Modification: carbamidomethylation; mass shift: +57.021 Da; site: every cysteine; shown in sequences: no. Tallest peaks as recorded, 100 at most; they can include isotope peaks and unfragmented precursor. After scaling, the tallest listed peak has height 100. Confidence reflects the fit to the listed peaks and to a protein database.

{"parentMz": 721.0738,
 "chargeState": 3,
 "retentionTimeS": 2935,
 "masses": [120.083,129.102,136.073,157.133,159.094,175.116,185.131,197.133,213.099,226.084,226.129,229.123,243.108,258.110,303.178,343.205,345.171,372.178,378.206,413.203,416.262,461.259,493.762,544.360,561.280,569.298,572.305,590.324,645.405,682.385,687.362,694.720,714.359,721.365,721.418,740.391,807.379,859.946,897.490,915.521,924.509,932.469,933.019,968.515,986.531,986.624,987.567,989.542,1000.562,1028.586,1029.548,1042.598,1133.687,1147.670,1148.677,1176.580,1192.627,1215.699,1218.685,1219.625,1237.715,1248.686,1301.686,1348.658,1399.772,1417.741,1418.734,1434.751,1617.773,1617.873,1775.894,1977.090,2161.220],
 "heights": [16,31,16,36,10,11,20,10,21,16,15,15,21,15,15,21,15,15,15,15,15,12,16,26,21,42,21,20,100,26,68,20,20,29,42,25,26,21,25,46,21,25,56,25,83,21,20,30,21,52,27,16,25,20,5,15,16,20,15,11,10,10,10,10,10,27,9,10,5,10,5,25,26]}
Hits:
#1 AIIASDRSTLFANGVTLAGRK [90%]
Elemental formula: C94H161N29O29 | Calculated monoisotopic mass: 2160.2015 Da | Precursor error: -0.9 ppm | Intensity explained: 30% | Cleavages seen: 6 of 20 | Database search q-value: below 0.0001 | Measured neutral mass: 2160.200 Da
Labelled peaks: y5 544.360 | y6 +T 645.405 | y9 +NGV 915.521 | y19 1977.090 | b2 +AI 185.131 | b10 1028.586 | b14 1417.741 | b16 +VT 1617.873 | y1-H2O 129.102 | y3-NH3 343.205 | b9-H2O 897.490 | a2 157.133 | prec 2161.220 | internal-ANG 243.108 | immonium F 120.083 | b14 iso1 1418.734

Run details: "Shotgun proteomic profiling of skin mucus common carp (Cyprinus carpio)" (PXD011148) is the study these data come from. The sample originates from Cyprinus carpio. The study examines how common carp skin mucus proteins change after exposure to the ciliate parasite Ichthyophthirius multifiliis. Fish were exposed by cohabitation with naturally infected gourami, and their skin mucus was sampled at 1 and 9 days post-exposure, alongside non-exposed controls (3 fish per group). Sample conditions: material: skin mucus; treatment: Ichthyophthirius multifiliis exposure by cohabitation; time: 9 days post-exposure; group: exposed 9 days. Proteolysis: trypsin. Data were collected on TripleTOF 5600.